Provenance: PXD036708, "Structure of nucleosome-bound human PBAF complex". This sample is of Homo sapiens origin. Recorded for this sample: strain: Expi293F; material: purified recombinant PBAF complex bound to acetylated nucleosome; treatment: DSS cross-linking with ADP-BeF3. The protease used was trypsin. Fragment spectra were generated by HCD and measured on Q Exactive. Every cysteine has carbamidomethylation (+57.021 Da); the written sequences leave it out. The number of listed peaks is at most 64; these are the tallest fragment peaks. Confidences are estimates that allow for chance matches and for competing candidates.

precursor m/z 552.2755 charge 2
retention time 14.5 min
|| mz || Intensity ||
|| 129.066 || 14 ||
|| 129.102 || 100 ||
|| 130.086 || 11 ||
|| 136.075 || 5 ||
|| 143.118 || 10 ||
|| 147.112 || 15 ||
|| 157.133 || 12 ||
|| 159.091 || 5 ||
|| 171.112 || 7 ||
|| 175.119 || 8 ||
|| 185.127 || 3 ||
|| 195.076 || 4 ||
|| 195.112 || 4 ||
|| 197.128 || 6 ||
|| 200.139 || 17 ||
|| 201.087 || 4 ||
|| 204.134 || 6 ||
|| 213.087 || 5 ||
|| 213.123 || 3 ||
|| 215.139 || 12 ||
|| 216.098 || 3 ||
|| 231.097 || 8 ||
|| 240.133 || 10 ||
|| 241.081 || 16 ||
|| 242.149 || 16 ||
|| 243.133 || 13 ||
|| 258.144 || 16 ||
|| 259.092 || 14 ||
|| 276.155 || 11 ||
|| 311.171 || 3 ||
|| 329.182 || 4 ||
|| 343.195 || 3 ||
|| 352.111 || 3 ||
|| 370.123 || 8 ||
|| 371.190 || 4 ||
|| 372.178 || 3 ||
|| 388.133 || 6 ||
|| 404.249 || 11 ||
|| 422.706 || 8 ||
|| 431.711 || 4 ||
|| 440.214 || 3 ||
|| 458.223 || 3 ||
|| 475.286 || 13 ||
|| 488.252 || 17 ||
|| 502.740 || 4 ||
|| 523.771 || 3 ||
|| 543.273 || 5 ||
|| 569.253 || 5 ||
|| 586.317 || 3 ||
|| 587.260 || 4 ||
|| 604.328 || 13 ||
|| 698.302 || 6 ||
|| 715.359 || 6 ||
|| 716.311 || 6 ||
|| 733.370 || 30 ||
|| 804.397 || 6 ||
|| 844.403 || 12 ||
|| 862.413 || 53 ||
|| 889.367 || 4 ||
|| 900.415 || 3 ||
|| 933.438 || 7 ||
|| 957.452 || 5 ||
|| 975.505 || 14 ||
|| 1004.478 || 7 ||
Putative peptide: GAIEEEAKEK 90%
Mods: none
Calculated monoisotopic mass: 1102.5506 Da
Error: -12.8 ppm
Intensity explained: 79%
Cleavages seen: 9 of 9
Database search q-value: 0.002
Precursor neutral mass: 1102.536 Da
Cleavage: one end was not made by the enzyme
Residues whose order the peaks leave open: none
Fragment annotation: 129.066 [b(2)] | 129.102 [y(1)-H2O] | 130.086 [y(1)-NH3] | 147.112 [y(1)] | 157.133 [AI-CO internal] | 185.127 [AI internal] | 200.139 [AK internal] | 201.087 [EA internal] | 215.139 [IE-CO internal] | 231.097 [EE-CO internal] | 241.081 [EE-H2O internal] | 242.149 [b(3)] | 243.133 [IE internal] | 258.144 [y(2)-H2O] | 259.092 [EE internal] | 276.155 [y(2)] | 311.171 [EAK-H2O internal] | 329.182 [EAK internal] | 343.195 [a(4)] | 370.123 [EEE-H2O internal] | 371.190 [b(4)] | 372.178 [IEE internal] | 388.133 [EEE internal] | 404.249 [y(3)] | 422.706 [y(7)-H2O(2+)] | 431.711 [y(7)(2+)] | 458.223 [EEAK internal] | 475.286 [y(4)] | 488.252 [y(8)(2+)] | 523.771 [y(9)(2+)] | 543.273 [prec-H2O(2+)] | 586.317 [y(5)-H2O] | 604.328 [y(5)] | 715.359 [y(6)-H2O] | 733.370 [y(6)] | 844.403 [y(7)-H2O] | 862.413 [y(7)] | 957.452 [b(9)] | 975.505 [y(8)]